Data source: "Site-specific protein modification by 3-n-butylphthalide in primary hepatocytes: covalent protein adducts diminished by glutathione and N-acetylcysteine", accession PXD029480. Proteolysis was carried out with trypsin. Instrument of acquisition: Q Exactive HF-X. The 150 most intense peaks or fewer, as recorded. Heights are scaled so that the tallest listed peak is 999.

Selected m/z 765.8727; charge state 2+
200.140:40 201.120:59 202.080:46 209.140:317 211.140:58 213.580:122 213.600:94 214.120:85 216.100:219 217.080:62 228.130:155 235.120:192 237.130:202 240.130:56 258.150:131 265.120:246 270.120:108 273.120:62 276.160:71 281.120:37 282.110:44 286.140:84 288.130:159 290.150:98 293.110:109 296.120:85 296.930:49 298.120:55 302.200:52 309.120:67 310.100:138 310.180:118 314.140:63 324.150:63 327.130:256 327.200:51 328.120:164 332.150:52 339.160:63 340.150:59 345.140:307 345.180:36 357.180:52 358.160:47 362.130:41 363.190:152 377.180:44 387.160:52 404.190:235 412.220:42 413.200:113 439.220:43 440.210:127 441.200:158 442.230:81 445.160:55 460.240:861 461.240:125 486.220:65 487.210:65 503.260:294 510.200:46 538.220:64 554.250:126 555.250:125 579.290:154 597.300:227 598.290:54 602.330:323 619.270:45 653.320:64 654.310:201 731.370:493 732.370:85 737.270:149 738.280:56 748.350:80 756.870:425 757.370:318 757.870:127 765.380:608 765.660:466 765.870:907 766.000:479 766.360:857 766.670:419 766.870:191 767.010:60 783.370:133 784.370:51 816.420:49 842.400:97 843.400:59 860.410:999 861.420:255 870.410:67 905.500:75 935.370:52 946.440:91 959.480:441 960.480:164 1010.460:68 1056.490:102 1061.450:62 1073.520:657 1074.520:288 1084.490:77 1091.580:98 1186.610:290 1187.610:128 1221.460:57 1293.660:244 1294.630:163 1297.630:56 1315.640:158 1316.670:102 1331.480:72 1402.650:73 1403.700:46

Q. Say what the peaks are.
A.
- y_2, 290.150
- y_3, 404.190
- y_4, 503.260
- y_5, 602.330
- y_6, 731.370
- y_7, 860.410
- y_8, 959.480
- y_9, 1073.520
- y_10, 1186.610
- y_11, 1315.640
- b_2, 216.100
- b_3, 345.140
- y_2-NH3, 273.120
- y_3-NH3, 387.160
- y_6-H2O(2+), 357.180
- y_7-H2O, 842.400
- y_9-NH3, 1056.490
- y_11-H2O, 1297.630
- b_3-H2O, 327.130
- b_3-NH3, 328.120
- b_4-H2O, 440.210
- b_4-NH3, 441.200
- b_5-H2O, 554.250
- b_6-H2O, 653.320
- b_6-NH3, 654.310
- b_9-H2O, 1010.460
- prec-H2O(2+), 756.870
- prec(2+), 765.870
- internal NV, 214.120
- internal VEE-H2O, 340.150
- internal VEE, 358.160
- internal EVVN, 442.230
- y_6 isotope, 732.370
- prec-H2O(2+) isotope, 757.370
- prec-H2O(2+) 2nd isotope, 757.870
- y_7-H2O isotope, 843.400
- y_7 isotope, 861.420
- y_8 isotope, 960.480
- y_9 isotope, 1074.520
- y_10 isotope, 1187.610

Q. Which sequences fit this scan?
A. {"QSELNVEEVVNDR": "confident"}

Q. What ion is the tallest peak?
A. m/z 860.410: y_7, the last 7 residues (EEVVNDR), charge 1+.